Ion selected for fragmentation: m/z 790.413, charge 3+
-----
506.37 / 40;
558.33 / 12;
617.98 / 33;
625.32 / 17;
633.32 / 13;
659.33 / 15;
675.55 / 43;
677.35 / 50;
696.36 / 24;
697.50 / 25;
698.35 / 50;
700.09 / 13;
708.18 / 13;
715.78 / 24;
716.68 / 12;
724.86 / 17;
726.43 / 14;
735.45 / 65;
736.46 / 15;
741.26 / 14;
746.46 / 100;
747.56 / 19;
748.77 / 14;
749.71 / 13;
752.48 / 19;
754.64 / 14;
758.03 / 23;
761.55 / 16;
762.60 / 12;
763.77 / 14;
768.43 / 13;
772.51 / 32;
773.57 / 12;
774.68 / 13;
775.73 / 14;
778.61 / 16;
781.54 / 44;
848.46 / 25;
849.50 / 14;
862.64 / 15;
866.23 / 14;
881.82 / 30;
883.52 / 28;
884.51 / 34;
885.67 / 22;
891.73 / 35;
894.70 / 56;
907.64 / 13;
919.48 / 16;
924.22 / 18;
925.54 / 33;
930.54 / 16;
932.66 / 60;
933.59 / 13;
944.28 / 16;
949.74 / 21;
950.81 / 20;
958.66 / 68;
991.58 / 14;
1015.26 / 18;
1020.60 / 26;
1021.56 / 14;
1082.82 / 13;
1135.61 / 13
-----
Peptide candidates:
- (pyro)-QTKIQGPRGLGDDTALNDARLF, secure
Mods: cyclisation to pyroglutamate on the N-terminus; Share of listed intensity explained: 37%; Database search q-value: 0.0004; Source protein: Vitelline membrane outer layer protein 1 homolog (VMO1, Q7Z5L0); Neutral mass: 2368.217 Da
Labelled peaks:
- 506.37: y4
- 617.98: b12^2+
- 675.55: b13^2+
- 677.35: y19^3+
- 735.45: y6
- 761.55: b15^2+
- 848.46: y7
- 849.50: y7 isotope
- 866.23: y16^2+ or b17-H2O^2+
- 894.70: y17^2+
- 919.48: y8
- 932.66: b18^2+
- 958.66: y18^2+
- 1015.26: y19^2+
- 1020.60: y9
- 1021.56: y9 isotope
- 1135.61: y10

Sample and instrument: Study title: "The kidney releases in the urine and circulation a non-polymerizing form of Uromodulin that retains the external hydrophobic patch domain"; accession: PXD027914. The sample was prepared from Homo sapiens. Sample conditions: method: Orbitrap Fusion Lumos, chymotrypsin digest, CID. The peptides come from proteins digested with chymotrypsin. Dissociation method: CID. Expect fragment mass errors of up to 0.5 m/z.